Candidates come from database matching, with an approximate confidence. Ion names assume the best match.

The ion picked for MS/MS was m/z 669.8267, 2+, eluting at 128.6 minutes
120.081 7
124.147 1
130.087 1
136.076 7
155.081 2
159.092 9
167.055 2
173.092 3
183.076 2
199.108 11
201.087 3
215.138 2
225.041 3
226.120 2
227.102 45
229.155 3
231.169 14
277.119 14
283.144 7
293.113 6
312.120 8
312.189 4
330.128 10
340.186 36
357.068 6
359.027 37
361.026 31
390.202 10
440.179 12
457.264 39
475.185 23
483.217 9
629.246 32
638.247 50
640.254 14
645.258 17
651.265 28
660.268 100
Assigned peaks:
* 231.169 = y2
* 457.264 = y4
* 201.087 = b2
* 330.128 = b3
* 640.254 = b5
* 183.076 = b2-18
* 312.120 = b3-18
* 475.185 = b4-18
* 173.092 = a2
* 340.186 = internal ELP
* 390.202 = internal FEL
* 440.179 = internal EYF
* 120.081 = imm(F)
* 136.076 = imm(Y)
Peptide matches: {"EAEYFELPELV": "confident, 99%"}
Mods: none; Formula: C63H91N11O21; Monoisotopic mass: 1337.6391 Da; Precursor error: -0.2 ppm; Intensity explained: 31%; Source protein: BTB/POZ domain-containing protein KCTD12 (KCTD12, Q96CX2); Organism: Homo sapiens; Precursor neutral mass: 1337.639 Da; Cleavage: one end was not made by the enzyme; Residues whose order the peaks leave open: E1-A2, Y4-F5, E6-L7, P8-E9, L10-V11

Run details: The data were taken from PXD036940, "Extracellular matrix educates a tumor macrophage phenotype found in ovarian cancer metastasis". The sample was obtained from Homo sapiens. The digesting enzyme was trypsin. The measurements were made on Q Exactive.